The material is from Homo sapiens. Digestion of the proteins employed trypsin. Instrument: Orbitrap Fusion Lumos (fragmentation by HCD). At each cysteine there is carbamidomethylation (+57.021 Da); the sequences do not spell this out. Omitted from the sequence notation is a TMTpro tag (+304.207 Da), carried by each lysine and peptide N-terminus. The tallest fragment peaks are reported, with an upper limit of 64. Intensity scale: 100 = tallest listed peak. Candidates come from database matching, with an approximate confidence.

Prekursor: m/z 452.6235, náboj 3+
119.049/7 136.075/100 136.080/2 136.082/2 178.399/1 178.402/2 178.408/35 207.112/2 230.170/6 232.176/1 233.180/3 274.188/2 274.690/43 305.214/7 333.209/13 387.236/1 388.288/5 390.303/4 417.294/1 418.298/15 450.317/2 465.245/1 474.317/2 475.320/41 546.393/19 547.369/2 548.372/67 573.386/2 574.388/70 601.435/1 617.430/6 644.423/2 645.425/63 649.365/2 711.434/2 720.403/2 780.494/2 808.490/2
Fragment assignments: 548.372 y2 +PK, 274.690 y2^2, 711.434 y3 +Y, 418.298 b1 +L, 475.320 b2 +G, 574.388 b3 +V, 645.425 b4 +A, 808.490 b5 +Y, 390.303 a1, 546.393 a3, 617.430 a4, 780.494 a5, 136.075 imm. Y, 305.214 cleaved tag
Leading candidate: LGVAYPK
Estimated probability: 95%
Molecular formula: C52[13C]14H108N10[15N]4O15 | Precursor error: +1.3 ppm | Cleavages seen: 5 of 6 | Source protein: UDP-N-acetylhexosamine pyrophosphorylase (UAP1, Q16222) | Position in protein: 116-122 | Taxon: Homo sapiens | Observed mass: 1354.849 Da | Residues whose order the peaks leave open: P6-K7